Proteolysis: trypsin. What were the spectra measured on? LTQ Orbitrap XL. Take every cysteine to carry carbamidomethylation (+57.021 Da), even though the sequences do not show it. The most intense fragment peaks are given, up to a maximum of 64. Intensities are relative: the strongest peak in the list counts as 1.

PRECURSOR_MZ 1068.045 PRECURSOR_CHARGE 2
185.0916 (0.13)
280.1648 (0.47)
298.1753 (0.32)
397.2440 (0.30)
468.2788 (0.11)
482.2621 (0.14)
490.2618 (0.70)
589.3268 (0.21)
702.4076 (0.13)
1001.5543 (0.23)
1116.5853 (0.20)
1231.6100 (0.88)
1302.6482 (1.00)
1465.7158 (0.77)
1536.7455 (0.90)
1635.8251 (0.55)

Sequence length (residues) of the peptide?
Peptide length = 21 residues.

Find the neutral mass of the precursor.
Evaluating 2 × (m/z − 1.00728) gives 2134.075 Da.

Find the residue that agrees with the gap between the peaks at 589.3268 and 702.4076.
The step is 113.0808; leucine or isoleucine (L/I) has residue mass 113.0841 and matches it.

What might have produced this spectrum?
TTPSIVAYAN[Deamidated]DGEILVGQSAK
How sure: almost certain
Not ruled out: -

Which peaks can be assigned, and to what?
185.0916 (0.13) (b2-H2O)
280.1648 (0.47) (internal PSI-H2O)
298.1753 (0.32) (internal PSI)
397.2440 (0.30) (internal PSIV)
468.2788 (0.11) (internal PSIVA)
482.2621 (0.14) (b5-H2O)
490.2618 (0.70) (y5)
589.3268 (0.21) (y6)
702.4076 (0.13) (y7)
1001.5543 (0.23) (y10)
1116.5853 (0.20) (y11)
1231.6100 (0.88) (y12)
1302.6482 (1.00) (y13)
1465.7158 (0.77) (y14)
1536.7455 (0.90) (y15)
1635.8251 (0.55) (y16)

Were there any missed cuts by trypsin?
Missed sites: 0.

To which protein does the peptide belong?
Chaperone protein DnaK (dnaK, Q88DU2), residues 35 to 55.

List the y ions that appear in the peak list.
y5, y6, y7, y10, y11, y12, y13, y14, y15 and y16.